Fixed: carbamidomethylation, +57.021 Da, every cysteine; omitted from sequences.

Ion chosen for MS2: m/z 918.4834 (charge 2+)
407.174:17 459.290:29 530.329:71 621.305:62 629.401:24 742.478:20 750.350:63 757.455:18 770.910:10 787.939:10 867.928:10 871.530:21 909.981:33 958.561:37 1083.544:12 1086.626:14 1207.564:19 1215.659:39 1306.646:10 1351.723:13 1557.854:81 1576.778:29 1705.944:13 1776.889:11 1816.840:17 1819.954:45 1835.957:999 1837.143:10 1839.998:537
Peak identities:
407.174 b3
459.290 y4
530.329 y5
621.305 b4
629.401 y6
742.478 y7
750.350 b5
770.910 y13-NH3^2
871.530 y8
909.981 precursor-NH3^2
958.561 y9
1086.626 y10
1207.564 b9
1215.659 y11
1306.646 b10
1557.854 y13
1576.778 b13
1835.957 precursor
Hits:
#1 MFQK[+86.0368]EQSELVAQALK, 0.90
PTMs: hydroxyisobutyrylation on K4 | Chemical formula: C81H134N20O26S | Theoretical neutral mass: 1834.9499 Da | Error: +1.3 ppm | Share of listed intensity explained: 69% | Bond coverage: 11 of 14 | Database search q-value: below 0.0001 | Protein: DnaJ heat shock protein family (Hsp40) member C13 (Dnajc13, D4AFX7) | Location: 2121-2135 | Taxon: Mus musculus | Measured neutral mass: 1834.952 Da

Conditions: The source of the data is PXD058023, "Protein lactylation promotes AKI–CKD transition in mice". The sample material stems from Mus musculus. Enzyme: trypsin. The instrument used was timsTOF Pro. The peak lists were processed by MaxQuant, which moves fragments of known charge to their 1+ m/z.